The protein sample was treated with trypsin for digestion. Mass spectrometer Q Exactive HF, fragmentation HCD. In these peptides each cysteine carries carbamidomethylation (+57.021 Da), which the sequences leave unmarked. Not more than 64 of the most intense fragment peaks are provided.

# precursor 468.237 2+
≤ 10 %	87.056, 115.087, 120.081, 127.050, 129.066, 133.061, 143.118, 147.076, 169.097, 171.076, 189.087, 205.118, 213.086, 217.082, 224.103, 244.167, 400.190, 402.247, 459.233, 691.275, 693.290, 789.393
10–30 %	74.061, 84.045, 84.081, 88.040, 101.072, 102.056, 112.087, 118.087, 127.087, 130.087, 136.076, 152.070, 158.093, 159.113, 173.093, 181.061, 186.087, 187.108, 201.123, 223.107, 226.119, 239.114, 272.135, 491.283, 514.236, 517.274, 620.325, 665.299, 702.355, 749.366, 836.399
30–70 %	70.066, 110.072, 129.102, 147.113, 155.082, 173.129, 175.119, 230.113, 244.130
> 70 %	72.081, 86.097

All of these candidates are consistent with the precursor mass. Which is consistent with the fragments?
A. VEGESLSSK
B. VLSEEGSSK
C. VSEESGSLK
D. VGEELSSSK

VSEESGSLK, listed as C. For the b and y ions, the match counts are 2 for A, 2 for B, 6 for C and 2 for D.

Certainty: 99%
Assigned peaks:
72.081	Imm-V
86.097	Imm-L/I
147.113	y1
129.102	y1-H2O
84.081	Imm-K-NH3
159.113	a2
130.087	y1-NH3
836.399	y8
84.045	Imm-E-H2O
102.056	Imm-E
187.108	b2
749.366	y7
620.325	y6
491.283	y5
459.233	precursor-H2O 2+
169.097	b2-H2O